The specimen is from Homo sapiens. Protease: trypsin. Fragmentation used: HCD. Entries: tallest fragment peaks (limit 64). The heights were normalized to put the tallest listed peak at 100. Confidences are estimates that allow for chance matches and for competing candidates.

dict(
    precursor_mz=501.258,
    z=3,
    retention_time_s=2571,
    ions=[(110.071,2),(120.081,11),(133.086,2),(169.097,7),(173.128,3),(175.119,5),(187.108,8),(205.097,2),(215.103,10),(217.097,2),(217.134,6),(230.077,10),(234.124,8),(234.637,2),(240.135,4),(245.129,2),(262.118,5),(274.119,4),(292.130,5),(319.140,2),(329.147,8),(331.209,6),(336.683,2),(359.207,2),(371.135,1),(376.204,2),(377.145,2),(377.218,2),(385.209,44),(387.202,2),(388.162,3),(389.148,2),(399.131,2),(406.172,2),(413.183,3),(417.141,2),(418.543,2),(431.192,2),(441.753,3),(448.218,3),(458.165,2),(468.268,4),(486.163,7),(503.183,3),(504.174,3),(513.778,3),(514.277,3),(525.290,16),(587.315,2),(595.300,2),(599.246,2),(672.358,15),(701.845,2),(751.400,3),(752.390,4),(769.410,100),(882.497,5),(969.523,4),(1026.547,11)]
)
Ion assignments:
175.119  y1
331.209  y3
468.268  y4
234.637  y4^2
525.290  y5
672.358  y6
336.683  y6^2
769.410  y7
385.209  y7^2
882.497  y8
441.753  y8^2
969.523  y9
1026.547  y10
513.778  y10^2
587.315  y11^2
701.845  y13^2
215.103  b2
329.147  b3
752.390  y7-17
187.108  a2
205.097  internal FG
217.134  internal PF-28
230.077  internal DN
234.124  internal NF-28
245.129  internal PF
262.118  internal NF
274.119  internal FGS-18
292.130  internal FGS
319.140  internal NFG
377.145  internal DNF
406.172  internal NFGS
595.300  internal PFGHGV
110.071  imm H
120.081  imm F
514.277  y10^2 M+1
What it could be:
1) VDNFGSIPFGHGVR: 99%
Elemental formula: C68H100N20O19; Calculated mass: 1500.7474 Da; Explained intensity: 83%; Protein: Cytochrome P450 27C1 (CYP27C1, Q4G0S4); Residues whose order the peaks leave open: G12-V13